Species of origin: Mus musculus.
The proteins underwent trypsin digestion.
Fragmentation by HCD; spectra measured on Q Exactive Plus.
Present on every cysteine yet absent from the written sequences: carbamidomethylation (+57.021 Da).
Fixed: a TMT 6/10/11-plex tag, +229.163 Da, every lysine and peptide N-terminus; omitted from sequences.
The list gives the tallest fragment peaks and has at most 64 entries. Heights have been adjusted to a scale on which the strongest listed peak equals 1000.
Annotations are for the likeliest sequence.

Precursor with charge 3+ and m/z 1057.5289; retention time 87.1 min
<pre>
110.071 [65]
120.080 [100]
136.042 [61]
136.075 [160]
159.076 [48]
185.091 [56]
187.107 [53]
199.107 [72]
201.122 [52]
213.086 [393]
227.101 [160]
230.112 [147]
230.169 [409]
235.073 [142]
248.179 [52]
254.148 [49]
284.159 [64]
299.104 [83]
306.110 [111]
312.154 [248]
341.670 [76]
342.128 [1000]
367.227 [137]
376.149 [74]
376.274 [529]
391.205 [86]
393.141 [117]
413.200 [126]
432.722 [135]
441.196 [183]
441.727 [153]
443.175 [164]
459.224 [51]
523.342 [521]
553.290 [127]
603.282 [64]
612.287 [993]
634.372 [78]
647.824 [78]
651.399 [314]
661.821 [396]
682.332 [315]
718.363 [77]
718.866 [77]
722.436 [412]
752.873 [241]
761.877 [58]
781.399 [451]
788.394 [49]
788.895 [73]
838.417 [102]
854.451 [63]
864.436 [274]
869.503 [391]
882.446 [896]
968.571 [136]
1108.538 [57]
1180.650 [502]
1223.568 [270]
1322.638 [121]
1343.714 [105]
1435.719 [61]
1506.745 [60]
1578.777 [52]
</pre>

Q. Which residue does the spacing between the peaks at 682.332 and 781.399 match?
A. The observed gap, 99.067, agrees with the residue mass of valine (V), 99.068.

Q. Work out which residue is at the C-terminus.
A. Lysine, i.e. K.

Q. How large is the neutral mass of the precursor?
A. Applying (m/z − 1.00728) × 3 yields 3169.565 Da.

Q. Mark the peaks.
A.
ion	m/z
y1 +K	376.274
y2 +F	523.342
y3 +Q	651.399
y4 +A	722.436
y5 +F	869.503
y6 +V	968.571
y8 +PD	1180.650
y9 +Y	1343.714
y10 +M[+31.9898]	1506.745
b1 +H	367.227
b3 +GE	553.290
b4 +E	682.332
b4++	341.670
b5 +V	781.399
b5++	391.205
b6 +T	882.446
b6++	441.727
b8 +PE	1108.538
b9 +D	1223.568
b9++	612.287
b10 +V	1322.638
b10++	661.821
b11 +L	1435.719
b11++	718.363
b12++ +S	761.877
y3-NH3	634.372
b6-H2O	864.436
b6-H2O++	432.722
b9-H2O++	603.282
b12-H2O++	752.873
b13-H2O++	788.394
a6	854.451
internal SA	159.076
internal PD-CO	185.091
internal TP	199.107
internal VT	201.122
internal PD	213.086
internal PE	227.101
internal SAA	230.112
internal AM[+31.9898]	235.073
internal AAM[+31.9898]	306.110
internal PDV	312.154
internal PED	342.128
internal YPD	376.149
internal SAAM[+31.9898]	393.141
internal PEDV	441.196
internal TPED	443.175
internal PDVF	459.224
imm. H	110.071
imm. F	120.080
imm. Y	136.075
whole tag	230.169
b11++ M+1	718.866
b13-H2O++ M+1	788.895

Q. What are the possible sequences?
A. HGEEVTPEDVLSAAM[+31.9898]YPDVFAQFK 0.90

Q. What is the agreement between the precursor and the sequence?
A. m/z calculated: 1057.5301. Resulting error: -1.1 ppm.

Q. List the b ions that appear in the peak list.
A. b1, b3, b4, b5, b6, b8, b9, b10, b11 and b12.

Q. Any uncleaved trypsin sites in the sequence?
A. None.